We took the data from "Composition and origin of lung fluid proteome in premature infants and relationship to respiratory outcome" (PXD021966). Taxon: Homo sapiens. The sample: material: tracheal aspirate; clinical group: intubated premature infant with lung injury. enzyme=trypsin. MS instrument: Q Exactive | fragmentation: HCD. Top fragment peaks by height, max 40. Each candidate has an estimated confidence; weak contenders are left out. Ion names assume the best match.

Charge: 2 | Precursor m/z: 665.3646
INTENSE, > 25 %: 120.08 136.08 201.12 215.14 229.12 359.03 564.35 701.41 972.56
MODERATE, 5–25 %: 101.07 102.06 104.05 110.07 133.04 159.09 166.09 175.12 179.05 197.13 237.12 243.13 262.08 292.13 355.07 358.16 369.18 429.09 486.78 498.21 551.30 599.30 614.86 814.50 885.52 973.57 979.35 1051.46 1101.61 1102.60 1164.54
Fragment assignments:
  175.12 y1 +R
  564.35 y4 +YIL
  701.41 y5 +H
  814.50 y6 +L
  885.52 y7 +A
  972.56 y8 +S
  486.78 y8 2+
  1101.61 y9 +E
  551.30 y9 2+
  229.12 b2 +DL
  358.16 b3 +E
  498.21 b5-H2O
  201.12 a2
  215.14 internal LE-CO
  243.13 internal LE
  102.06 immonium E
  110.07 immonium H
  136.08 immonium Y
Proposed peptide: DLESALHYILR
Probability correct: 99%
Modified residues: none
Molecular formula: C60H96N16O18
Error: +4.4 ppm
Intensity explained: 51%
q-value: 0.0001
Cleavage: one end was not made by the enzyme
Order not fixed by the main ion series: D1-L2, Y8-L10